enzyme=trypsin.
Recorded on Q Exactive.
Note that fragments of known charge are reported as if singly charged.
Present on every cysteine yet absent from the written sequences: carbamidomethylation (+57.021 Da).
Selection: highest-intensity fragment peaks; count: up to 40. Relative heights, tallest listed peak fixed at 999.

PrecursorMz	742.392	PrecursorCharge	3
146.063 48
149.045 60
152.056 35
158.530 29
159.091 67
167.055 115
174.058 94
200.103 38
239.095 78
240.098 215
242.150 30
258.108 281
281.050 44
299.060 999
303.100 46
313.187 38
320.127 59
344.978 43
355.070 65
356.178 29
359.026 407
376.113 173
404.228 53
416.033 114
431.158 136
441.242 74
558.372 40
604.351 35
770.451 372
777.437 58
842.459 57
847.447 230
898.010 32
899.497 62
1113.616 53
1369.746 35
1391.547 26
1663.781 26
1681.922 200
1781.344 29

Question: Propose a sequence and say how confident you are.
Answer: {"[Acetyl]-MEQIGAALQQTLEPDAAIRK": 0.99}

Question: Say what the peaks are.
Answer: 558.37 y(5), 770.45 y(7) +PD, 899.50 y(8) +E, 1113.62 y(10) +TL, 1369.75 y(12) +QQ, 777.44 y(14)²⁺ +AL, 1681.92 y(16) +GA, 898.01 y(17)²⁺ +I, 174.06 b(1) +[Acetyl]-M, 303.10 b(2) +E, 431.16 b(3) +Q, 441.24 y(8)-H2O²⁺, 146.06 a(1), 200.10 internal GAA, 242.15 internal IGA, 258.11 internal DAA, 313.19 internal ALQ